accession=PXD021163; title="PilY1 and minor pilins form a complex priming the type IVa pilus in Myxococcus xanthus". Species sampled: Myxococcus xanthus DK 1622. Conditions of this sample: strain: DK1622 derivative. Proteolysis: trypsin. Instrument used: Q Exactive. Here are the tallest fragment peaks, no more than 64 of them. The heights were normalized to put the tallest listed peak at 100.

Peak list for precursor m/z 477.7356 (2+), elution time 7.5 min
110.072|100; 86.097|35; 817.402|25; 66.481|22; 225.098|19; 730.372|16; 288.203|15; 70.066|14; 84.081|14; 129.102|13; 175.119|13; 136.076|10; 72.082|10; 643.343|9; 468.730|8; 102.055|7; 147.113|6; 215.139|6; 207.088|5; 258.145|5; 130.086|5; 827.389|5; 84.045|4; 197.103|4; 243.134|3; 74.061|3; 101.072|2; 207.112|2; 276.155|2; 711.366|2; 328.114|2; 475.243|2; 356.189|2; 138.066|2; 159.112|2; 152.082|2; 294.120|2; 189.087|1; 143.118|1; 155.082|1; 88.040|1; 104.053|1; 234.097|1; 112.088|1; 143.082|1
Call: HSSPEEIR
Assignment confidence: 99%
Intensity explained: 70%
Bonds covered: 5 of 7
From protein: CBS/transporter associated domain protein (MXAN_4795, Q1D316)
Residues: 221-228
Organism: Myxococcus xanthus
Marked peaks:
imm. P: 70.066
imm. E-H2O: 84.045
imm. L/I: 86.097
imm. E: 102.055
imm. H: 110.072
imm. R-NH3: 112.088
y1: 175.119
a2: 197.103
b2-H2O: 207.088
int EI-CO: 215.139
b2: 225.098
int EI: 243.134
y2: 288.203
b3-H2O: 294.120
parent-H2O²⁺: 468.730
y5: 643.343
y6: 730.372
y7: 817.402